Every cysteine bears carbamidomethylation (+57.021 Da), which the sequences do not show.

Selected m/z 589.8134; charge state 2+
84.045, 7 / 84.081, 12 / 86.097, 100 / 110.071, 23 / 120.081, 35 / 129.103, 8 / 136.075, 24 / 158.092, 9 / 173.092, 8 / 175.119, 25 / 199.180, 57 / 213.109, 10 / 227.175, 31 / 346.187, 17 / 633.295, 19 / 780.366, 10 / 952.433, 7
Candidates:
- LLATFATDNGR | 0.99
Chemical formula: C51H83N15O17
Calculated mass: 1177.6091 Da
Precursor mass error: +2.6 ppm
Share of listed intensity explained: 79%
Peak annotations: Imm-L/I at 86.10; Imm-F at 120.08; y_1-NH3 at 158.09; internal AT at 173.09; y_1 at 175.12; a_2 at 199.18; b_2 at 227.18; y_3 at 346.19; y_6 at 633.30; y_7 at 780.37; y_9 at 952.43

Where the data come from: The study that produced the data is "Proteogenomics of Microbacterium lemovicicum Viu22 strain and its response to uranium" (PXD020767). Biological source: Microbacterium sp. LEw-1055. Experimental condition: strain: Viu22. The digest was prepared with trypsin. Acquisition was done on Q Exactive HF.